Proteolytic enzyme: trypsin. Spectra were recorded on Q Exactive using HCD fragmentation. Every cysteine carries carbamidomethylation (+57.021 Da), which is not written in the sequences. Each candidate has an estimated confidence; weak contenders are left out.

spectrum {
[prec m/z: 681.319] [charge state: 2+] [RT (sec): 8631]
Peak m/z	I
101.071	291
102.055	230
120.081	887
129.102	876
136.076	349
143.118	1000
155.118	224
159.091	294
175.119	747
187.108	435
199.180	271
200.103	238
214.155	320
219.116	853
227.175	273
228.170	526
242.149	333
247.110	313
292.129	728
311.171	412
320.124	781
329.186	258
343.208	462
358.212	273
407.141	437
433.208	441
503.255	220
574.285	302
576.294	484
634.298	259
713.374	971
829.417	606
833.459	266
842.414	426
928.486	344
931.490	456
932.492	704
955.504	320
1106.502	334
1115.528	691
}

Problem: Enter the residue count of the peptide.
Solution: Length: 11 residues.

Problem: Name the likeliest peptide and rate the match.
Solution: M(ox)VCLEPWTGPR
Estimated confidence: 99%
Runners-up: none in contention

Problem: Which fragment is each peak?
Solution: 713.374 = y6+, 219.116 = a2+, 175.119 = y1+, 1115.528 = y9+, 407.141 = b3+, 842.414 = y7+, 955.504 = y8+, 247.110 = b2+, 159.091 = W immonium, 102.055 = E immonium

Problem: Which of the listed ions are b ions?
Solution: b2 and b3.

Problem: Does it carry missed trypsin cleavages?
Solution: The peptide contains none.

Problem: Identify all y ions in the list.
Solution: y1, y6, y7, y8 and y9.

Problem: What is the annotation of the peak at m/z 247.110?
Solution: The ion b2+ gives the peak at m/z 247.110; it corresponds to the first 2 residues (MV), charge 1+.